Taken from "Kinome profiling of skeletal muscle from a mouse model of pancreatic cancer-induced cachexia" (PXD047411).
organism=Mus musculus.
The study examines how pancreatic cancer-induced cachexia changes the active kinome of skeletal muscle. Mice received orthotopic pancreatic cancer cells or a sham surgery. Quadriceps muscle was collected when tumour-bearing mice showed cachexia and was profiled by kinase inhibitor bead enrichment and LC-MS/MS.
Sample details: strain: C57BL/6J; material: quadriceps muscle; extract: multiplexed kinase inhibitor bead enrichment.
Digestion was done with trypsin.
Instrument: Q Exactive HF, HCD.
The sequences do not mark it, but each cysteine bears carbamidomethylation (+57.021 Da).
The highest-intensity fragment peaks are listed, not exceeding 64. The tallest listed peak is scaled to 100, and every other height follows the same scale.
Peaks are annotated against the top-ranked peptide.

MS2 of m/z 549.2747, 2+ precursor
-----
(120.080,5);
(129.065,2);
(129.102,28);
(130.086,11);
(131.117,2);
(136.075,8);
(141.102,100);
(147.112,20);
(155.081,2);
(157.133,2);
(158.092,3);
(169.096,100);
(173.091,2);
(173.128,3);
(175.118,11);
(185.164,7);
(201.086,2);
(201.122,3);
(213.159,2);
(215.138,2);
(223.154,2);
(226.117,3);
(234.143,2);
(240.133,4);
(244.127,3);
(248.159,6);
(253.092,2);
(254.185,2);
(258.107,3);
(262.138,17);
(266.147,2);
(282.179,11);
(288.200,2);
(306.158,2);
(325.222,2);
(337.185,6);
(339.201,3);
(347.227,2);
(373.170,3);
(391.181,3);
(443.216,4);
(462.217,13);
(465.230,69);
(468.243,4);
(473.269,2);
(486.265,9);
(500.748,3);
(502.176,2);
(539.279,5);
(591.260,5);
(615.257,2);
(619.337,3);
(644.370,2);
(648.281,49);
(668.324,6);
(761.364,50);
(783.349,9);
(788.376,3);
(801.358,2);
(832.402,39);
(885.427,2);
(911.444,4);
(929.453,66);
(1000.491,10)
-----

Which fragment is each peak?
129.10 = y1-H2O, 130.09 = y1-NH3, 141.10 = a2, 147.11 = y1, 169.10 = b2, 173.09 = internal EA-CO, 201.09 = internal EA, 240.13 = internal APA, 244.13 = y2-H2O, 258.11 = internal GEA, 262.14 = y2, 266.15 = b3, 282.18 = internal PAI, 337.19 = b4, 339.20 = internal PAIG, 373.17 = y3-H2O, 391.18 = y3, 462.22 = y4, 465.23 = y9++, 468.24 = internal PAIGE, 500.75 = y10++, 539.28 = internal PAIGEA, 591.26 = y5, 648.28 = y6, 761.36 = y7, 832.40 = y8, 911.44 = y9-H2O, 929.45 = y9, 1000.49 = y10

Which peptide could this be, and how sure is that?
PAPAIGEAEDK (confident, 99%)

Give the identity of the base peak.
m/z 169.096 represents b2, namely the first 2 residues (PA), charge 1+.

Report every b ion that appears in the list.
b2, b3 and b4.

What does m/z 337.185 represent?
The peak at m/z 337.185 is b4: the first 4 residues (PAPA), charge 1+.